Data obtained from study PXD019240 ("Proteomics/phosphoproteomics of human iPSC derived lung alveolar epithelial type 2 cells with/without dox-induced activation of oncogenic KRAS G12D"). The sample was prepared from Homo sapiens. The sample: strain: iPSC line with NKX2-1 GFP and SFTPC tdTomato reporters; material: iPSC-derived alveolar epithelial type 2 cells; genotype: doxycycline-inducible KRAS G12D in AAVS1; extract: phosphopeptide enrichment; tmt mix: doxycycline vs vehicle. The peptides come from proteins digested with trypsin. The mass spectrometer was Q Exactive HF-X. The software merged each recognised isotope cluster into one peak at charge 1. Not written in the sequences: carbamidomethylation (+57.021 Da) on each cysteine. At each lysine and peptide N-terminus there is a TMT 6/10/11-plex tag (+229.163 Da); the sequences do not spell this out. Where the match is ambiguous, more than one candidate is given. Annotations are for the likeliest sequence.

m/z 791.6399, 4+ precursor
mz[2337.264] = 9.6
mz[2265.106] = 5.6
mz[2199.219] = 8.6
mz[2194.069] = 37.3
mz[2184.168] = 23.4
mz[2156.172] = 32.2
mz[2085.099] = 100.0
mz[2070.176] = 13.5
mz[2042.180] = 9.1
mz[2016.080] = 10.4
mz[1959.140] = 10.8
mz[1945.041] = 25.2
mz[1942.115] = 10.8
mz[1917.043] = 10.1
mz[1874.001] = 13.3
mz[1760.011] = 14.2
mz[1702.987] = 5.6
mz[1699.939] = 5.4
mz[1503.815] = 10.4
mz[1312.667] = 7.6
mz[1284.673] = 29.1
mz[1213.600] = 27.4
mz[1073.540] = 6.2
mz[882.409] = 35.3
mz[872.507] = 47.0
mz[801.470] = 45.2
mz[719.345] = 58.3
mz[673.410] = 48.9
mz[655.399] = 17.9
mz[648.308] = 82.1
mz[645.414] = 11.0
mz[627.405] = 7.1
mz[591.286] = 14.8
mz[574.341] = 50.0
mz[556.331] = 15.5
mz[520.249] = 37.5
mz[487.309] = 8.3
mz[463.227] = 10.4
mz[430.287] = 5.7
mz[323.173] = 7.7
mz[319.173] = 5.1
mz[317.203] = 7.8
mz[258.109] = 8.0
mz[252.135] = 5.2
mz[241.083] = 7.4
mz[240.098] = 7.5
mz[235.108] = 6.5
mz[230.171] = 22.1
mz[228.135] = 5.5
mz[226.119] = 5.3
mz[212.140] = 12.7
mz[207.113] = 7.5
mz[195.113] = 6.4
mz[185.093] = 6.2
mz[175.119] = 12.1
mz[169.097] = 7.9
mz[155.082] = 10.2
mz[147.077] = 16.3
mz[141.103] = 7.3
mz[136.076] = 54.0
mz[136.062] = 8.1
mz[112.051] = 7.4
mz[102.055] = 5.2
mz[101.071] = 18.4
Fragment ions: 175.119 (y1), 319.173 (y3), 463.227 (y5), 520.249 (y6), 591.286 (y7), 648.308 (y8), 719.345 (y9), 882.409 (y10), 317.203 (b1), 430.287 (b2), 487.309 (b3), 574.341 (b4), 673.410 (b5), 801.470 (b6), 872.507 (b7), 1503.815 (b13), 1699.939 (b15), 1874.001 (b17), 1945.041 (b18), 2016.080 (b19), 2194.069 (y24-H3PO4), 556.331 (b4-H2O), 655.399 (b5-H2O), 2085.099 (b20-H3PO4), 2184.168 (b21-H3PO4), 2265.106 (b21-NH3), 645.414 (a5), 1917.043 (a18), 141.103 (internal-AP-CO), 169.097 (internal-AP), 185.093 (internal-PS), 207.113 (internal-YA-CO), 228.135 (internal-VQ), 235.108 (internal-YA), 101.071 (immonium Q), 136.076 (immonium Y), 230.171 (cleaved tag)
Rank 1: SLGSVQAPSYGARPVSSAAS(ph)VYAGAGGSGSR
Assignment confidence: 95%
Also possible: none close
Elemental formula: C128[13C]4H213N39[15N]O48P | Organism: Homo sapiens | Order not shown by the fragments: P8-R13, P14-V15, S20-V21, G27-S28, G29-S30